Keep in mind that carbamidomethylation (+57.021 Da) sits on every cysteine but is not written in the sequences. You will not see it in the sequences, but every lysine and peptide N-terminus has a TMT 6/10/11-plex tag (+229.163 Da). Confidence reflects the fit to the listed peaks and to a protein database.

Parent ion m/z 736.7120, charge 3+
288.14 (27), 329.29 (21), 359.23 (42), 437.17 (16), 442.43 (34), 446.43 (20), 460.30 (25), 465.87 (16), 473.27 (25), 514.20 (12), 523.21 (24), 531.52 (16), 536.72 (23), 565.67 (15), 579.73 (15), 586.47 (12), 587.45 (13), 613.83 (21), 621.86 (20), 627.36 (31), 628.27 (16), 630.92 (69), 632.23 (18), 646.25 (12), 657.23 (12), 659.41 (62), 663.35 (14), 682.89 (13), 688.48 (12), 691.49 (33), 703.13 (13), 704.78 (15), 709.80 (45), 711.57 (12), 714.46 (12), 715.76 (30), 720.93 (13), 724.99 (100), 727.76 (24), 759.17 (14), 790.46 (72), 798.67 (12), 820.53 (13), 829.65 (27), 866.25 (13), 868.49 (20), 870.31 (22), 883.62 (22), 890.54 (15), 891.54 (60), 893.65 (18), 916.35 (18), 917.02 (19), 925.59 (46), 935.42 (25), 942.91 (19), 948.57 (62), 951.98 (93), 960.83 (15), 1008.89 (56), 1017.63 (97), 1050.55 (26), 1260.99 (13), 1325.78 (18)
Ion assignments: 288.14 = y_2; 359.23 = y_3; 460.30 = y_4; 691.49 = y_6; 820.53 = y_7; 935.42 = y_8; 1050.55 = y_9; 630.92 = y_11^2+; 659.41 = y_12^2+; 709.80 = y_13^2+; 329.29 = b_1; 627.36 = b_4; 790.46 = b_5; 891.54 = b_6; 948.57 = b_7; 579.73 = b_9^2+; 925.59 = b_15^2+; 960.83 = b_16^2+; 1017.63 = b_17^2+; 951.98 = b_16-18^2+; 628.27 = b_4 iso1
Proposed peptide: VANLYTGPLDDECATAIR
Match confidence: 99%
Mods: only the fixed ones | Chemical formula: C92[13C]4H155N24[15N]O32S | Calculated monoisotopic mass: 2207.1095 Da | Precursor error: +2.1 ppm | Share of listed intensity explained: 51% | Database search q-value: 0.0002 | Precursor neutral mass: 2207.114 Da

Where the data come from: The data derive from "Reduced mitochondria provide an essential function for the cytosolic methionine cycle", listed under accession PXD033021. The sample under study is from Paratrimastix pyriformis. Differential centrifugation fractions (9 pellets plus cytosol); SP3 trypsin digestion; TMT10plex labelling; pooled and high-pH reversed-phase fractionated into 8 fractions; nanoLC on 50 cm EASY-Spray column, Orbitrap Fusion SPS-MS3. The proteins had been digested by trypsin. Spectra were acquired by CID fragmentation; the instrument was Orbitrap Fusion. Fragments were measured at unit resolution, so match them within 0.5 m/z.